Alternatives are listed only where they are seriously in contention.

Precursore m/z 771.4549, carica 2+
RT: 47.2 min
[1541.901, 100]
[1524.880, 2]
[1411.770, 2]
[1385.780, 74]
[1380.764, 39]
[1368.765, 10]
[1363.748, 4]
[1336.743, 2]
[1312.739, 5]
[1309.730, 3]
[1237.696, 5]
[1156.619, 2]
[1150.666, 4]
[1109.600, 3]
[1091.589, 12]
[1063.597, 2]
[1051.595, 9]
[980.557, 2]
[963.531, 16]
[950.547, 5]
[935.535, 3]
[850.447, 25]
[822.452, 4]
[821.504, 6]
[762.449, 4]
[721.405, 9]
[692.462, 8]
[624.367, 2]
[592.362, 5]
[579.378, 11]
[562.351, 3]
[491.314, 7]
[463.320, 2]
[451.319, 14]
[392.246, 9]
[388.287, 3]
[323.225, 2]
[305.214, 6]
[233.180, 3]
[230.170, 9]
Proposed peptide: (tmtpro)-SVTEEIQK(tmtpro) (almost certain)
Elemental formula: C55[13C]14H118N12[15N]4O22; Calculated mass: 1540.8958 Da; Error: -0.3 ppm; Explained intensity: 60%; Cleavages seen: 7 of 7; Protein match: FYVE, RhoGEF and PH domain-containing protein 4 (Fgd4, O88387); Location: 325-332; Species: Rattus norvegicus; Measured neutral mass: 1540.895 Da; Residues the ladder does not order: none
Fragment ions: whole tag 305.214 | b(1) 392.246 | y(1) 451.319 | a(2) 463.320 | b(2) 491.314 | y(2)-NH3 562.351 | y(2) 579.378 | b(3) 592.362 | y(3) 692.462 | b(4) 721.405 | parent-H2O 2+ 762.449 | y(4) 821.504 | a(5) 822.452 | b(5) 850.447 | a(6) 935.535 | y(5) 950.547 | b(6) 963.531 | y(6) 1051.595 | a(7) 1063.597 | b(7) 1091.589 | y(7) 1150.666 | parent 1541.901

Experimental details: The sample under study is from Rattus norvegicus. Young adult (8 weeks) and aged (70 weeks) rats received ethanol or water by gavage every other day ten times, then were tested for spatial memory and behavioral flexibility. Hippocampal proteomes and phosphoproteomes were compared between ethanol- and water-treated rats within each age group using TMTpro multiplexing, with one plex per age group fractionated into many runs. Sample conditions: material: hippocampus; time: young adult (8 weeks old at start); tmt mix: ethanol gavage and water gavage rats; fraction: 20. Digestion was done with trypsin. The measurements were made on Q Exactive HF.